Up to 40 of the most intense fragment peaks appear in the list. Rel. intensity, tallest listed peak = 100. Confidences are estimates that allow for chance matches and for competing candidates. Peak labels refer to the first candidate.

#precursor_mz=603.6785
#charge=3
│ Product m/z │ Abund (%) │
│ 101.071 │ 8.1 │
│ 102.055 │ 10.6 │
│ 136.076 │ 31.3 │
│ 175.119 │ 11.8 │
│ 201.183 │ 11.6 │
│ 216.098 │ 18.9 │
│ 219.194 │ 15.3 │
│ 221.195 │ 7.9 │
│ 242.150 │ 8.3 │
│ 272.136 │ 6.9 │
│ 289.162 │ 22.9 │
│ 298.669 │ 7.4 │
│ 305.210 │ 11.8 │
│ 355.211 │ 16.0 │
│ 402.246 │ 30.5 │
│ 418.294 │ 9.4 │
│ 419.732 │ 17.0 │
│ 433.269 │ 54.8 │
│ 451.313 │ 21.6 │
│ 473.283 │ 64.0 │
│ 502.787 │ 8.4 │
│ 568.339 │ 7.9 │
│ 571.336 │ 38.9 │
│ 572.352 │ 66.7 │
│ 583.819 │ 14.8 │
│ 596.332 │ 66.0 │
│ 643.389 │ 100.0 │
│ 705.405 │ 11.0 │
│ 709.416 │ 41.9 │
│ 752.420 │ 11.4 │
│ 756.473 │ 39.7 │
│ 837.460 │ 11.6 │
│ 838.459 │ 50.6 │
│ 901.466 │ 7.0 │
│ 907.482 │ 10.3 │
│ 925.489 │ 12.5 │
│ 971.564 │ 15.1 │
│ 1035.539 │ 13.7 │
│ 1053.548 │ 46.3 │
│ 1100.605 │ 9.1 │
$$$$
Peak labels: y7 643.389, y6 572.352, b2 596.332, y5 473.283, b1 433.269, b4 838.459, b6 1053.548, b3 709.416, y8 756.473, imm. Y 136.076, y4 402.246, y3 289.162, int(SQ) 216.098, y10 971.564, b6-H2O 1035.539, b5 925.489, y1 175.119, intact tag 305.210, imm. E 102.055, b5-H2O 907.482, y11 1100.605, int(QL) 242.150, imm. Q 101.071, a2 568.339, y3-NH3 272.136
Candidate sequences:
1. (itraq8)-QYLESQLAVALGGR, 0.99
PTMs: an iTRAQ 8-plex tag on the N-terminus
Chemical formula: C73[13C]7H133N22[15N]O24
Theoretical neutral mass: 1808.0099 Da
Precursor mass error: +2.1 ppm
Backbone bonds with an ion: 12 of 13
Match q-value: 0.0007
Organism: Phaeodactylum tricornutum
Measured neutral mass: 1808.014 Da
Order not fixed by the main ion series: none

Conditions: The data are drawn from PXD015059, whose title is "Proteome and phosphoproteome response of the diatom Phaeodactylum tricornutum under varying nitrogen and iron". The sample was sourced from Phaeodactylum tricornutum. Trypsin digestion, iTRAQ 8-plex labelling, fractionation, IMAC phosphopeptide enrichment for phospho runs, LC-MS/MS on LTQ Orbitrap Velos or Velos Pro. The proteins underwent trypsin digestion. Spectra from LTQ Orbitrap Velos.